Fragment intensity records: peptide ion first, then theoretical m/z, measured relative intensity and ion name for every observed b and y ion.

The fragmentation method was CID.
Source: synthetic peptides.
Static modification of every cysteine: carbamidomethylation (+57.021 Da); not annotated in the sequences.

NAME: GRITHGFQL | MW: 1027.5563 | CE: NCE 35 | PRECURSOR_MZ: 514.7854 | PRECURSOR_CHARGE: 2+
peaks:
214.130 , 86 (b2)
260.160 , 767 (y2)
283.164 , 38 (b5^2)
301.158 , 10 (y5^2)
311.675 , 247 (b6^2)
327.214 , 130 (b3)
385.209 , 1445 (b7^2)
407.229 , 129 (y3)
408.224 , 34 (y7^2)
428.262 , 355 (b4)
449.238 , 10000 (b8^2)
464.250 , 146 (y4)
486.275 , 70 (y8^2)
565.320 , 1178 (b5)
601.309 , 291 (y5)
622.342 , 401 (b6)
702.357 , 97 (y6)
769.410 , 1553 (b7)
815.441 , 100 (y7)
897.469 , 83 (b8)

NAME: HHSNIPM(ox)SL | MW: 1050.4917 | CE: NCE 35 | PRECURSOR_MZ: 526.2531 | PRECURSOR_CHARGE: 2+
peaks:
219.134 , 262 (y2)
275.125 , 429 (b2)
295.146 , 4 (b5^2)
343.672 , 52 (b6^2)
362.157 , 75 (b3)
366.169 , 148 (y3)
417.190 , 1248 (b7^2)
460.706 , 1620 (b8^2)
463.222 , 10000 (y4)
476.200 , 257 (b4)
576.306 , 231 (y5)
589.284 , 9531 (b5)
686.337 , 138 (b6)
690.349 , 54 (y6)
777.381 , 135 (y7)
833.372 , 457 (b7)
914.440 , 13 (y8)
920.404 , 33 (b8)

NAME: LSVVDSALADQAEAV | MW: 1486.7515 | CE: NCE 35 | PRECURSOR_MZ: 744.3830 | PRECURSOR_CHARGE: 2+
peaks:
300.192 , 917 (b3)
318.166 , 364 (y3)
389.203 , 669 (y4)
399.260 , 1678 (b4)
514.287 , 1796 (b5)
517.262 , 1636 (y5)
601.319 , 798 (b6)
632.289 , 10000 (y6)
672.356 , 4876 (b7)
703.326 , 9585 (y7)
785.440 , 5911 (b8)
816.410 , 5052 (y8)
856.477 , 8730 (b9)
887.447 , 1101 (y9)
971.504 , 2544 (b10)
974.479 , 1081 (y10)
1089.506 , 2506 (y11)
1099.563 , 1621 (b11)
1170.600 , 1439 (b12)
1188.574 , 793 (y12)
1287.643 , 35 (y13)
1299.643 , 4425 (b13)
1370.680 , 917 (b14)

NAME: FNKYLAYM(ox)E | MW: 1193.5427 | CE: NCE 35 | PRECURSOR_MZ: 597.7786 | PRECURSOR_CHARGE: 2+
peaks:
262.119 , 1344 (b2)
277.142 , 429 (b4^2)
295.096 , 4824 (y2)
369.203 , 15 (b6^2)
390.214 , 1255 (b3)
450.734 , 133 (b7^2)
458.159 , 6143 (y3)
467.223 , 87 (y7^2)
524.244 , 1498 (y8^2)
524.252 , 1498 (b8^2)
529.196 , 8271 (y4)
553.277 , 1420 (b4)
642.280 , 1555 (y5)
666.361 , 10000 (b5)
737.398 , 6802 (b6)
805.344 , 3743 (y6)
900.461 , 5747 (b7)
933.439 , 3174 (y7)
1047.482 , 2029 (y8)
1047.497 , 2029 (b8)

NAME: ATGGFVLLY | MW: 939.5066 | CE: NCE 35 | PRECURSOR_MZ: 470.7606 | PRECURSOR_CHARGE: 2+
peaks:
173.092 , 163 (b2)
182.081 , 5117 (y1)
230.114 , 131 (b3)
287.135 , 225 (b4)
295.165 , 2407 (y2)
408.249 , 4670 (y3)
434.203 , 3157 (b5)
507.318 , 2776 (y4)
533.272 , 4719 (b6)
646.356 , 2712 (b7)
654.386 , 49 (y5)
711.408 , 249 (y6)
759.440 , 10000 (b8)
768.429 , 294 (y7)

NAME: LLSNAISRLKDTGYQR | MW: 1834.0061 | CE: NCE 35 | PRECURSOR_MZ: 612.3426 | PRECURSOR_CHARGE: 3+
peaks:
175.119 , 20 (y1)
227.175 , 495 (b2)
233.624 , 38 (y3^2)
262.135 , 27 (y4^2)
303.178 , 28 (y2)
314.207 , 83 (b3)
370.172 , 97 (y6^2)
428.250 , 140 (b4)
428.256 , 140 (b8^2)
434.220 , 100 (y7^2)
466.241 , 189 (y3)
484.798 , 793 (b9^2)
490.762 , 193 (y8^2)
499.287 , 2206 (b5)
523.262 , 418 (y4)
568.812 , 333 (y9^2)
606.359 , 605 (b11^2)
624.310 , 812 (y5)
668.870 , 1256 (y11^2)
685.394 , 61 (b13^2)
699.404 , 68 (b7)
704.389 , 726 (y12^2)
739.337 , 963 (y6)
761.410 , 1371 (y13^2)
766.925 , 163 (b14^2)
804.926 , 10000 (y14^2)
830.954 , 166 (b15^2)
855.505 , 140 (b8)
861.468 , 920 (y15^2)
867.432 , 226 (y7)
968.589 , 304 (b9)
980.516 , 97 (y8)
1096.684 , 68 (b10)
1136.617 , 4 (y9)

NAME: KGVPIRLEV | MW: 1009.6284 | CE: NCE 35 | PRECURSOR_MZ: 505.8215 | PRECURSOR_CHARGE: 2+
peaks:
186.124 , 202 (b2)
247.129 , 19 (y2)
285.192 , 1489 (b3)
315.203 , 2 (y5^2)
326.219 , 33 (b6^2)
360.213 , 68 (y3)
363.729 , 585 (y6^2)
382.245 , 135 (b4)
382.761 , 135 (b7^2)
413.263 , 173 (y7^2)
441.774 , 9 (y8^2)
447.282 , 1285 (b8^2)
495.329 , 126 (b5)
516.314 , 200 (y4)
629.398 , 218 (y5)
651.430 , 135 (b6)
726.451 , 10000 (y6)
764.514 , 82 (b7)
825.519 , 652 (y7)
882.541 , 4292 (y8)
893.557 , 178 (b8)

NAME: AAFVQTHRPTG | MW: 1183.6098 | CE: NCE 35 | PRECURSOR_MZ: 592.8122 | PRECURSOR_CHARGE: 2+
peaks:
177.087 , 193 (y2)
274.140 , 4299 (y3)
284.154 , 68 (y5^2)
290.150 , 4717 (b3)
334.677 , 181 (y6^2)
378.195 , 45 (b7^2)
389.218 , 2390 (b4)
398.707 , 931 (y7^2)
430.241 , 6768 (y4)
448.241 , 4590 (y8^2)
456.246 , 1108 (b8^2)
504.772 , 752 (b9^2)
517.277 , 941 (b5)
521.775 , 10000 (y9^2)
555.296 , 2749 (b10^2)
557.294 , 1747 (y10^2)
567.300 , 6016 (y5)
618.325 , 536 (b6)
668.347 , 7734 (y6)
755.383 , 2102 (b7)
796.406 , 9365 (y7)
895.474 , 2354 (y8)
911.485 , 7969 (b8)
1042.543 , 408 (y9)
1113.580 , 24 (y10)

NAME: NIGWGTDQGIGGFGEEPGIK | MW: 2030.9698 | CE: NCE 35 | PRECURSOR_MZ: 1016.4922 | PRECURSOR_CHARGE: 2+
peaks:
285.156 , 33 (b3)
317.218 , 82 (y3)
414.271 , 3196 (y4)
471.235 , 385 (b4)
528.257 , 204 (b5)
543.314 , 895 (y5)
552.290 , 29 (y11^2)
629.304 , 267 (b6)
672.356 , 242 (y6)
702.344 , 129 (y14^2)
729.378 , 2954 (y7)
744.331 , 722 (b7)
781.378 , 643 (y16^2)
872.390 , 813 (b8)
874.418 , 1819 (y17^2)
876.446 , 1141 (y8)
902.929 , 10000 (y18^2)
929.411 , 514 (b9)
933.468 , 2112 (y9)
959.471 , 905 (y19^2)
990.489 , 9595 (y10)
1042.495 , 1487 (b10)
1099.517 , 428 (b11)
1103.573 , 1122 (y11)
1156.538 , 291 (b12)
1160.595 , 3823 (y12)
1288.653 , 1868 (y13)
1303.607 , 870 (b13)
1360.628 , 148 (b14)
1403.680 , 1512 (y14)
1489.671 , 623 (b15)
1504.728 , 812 (y15)
1561.749 , 3135 (y16)
1618.713 , 2189 (b16)
1715.766 , 52 (b17)
1747.829 , 154 (y17)
1772.787 , 74 (b18)
1804.850 , 537 (y18)
1885.871 , 423 (b19)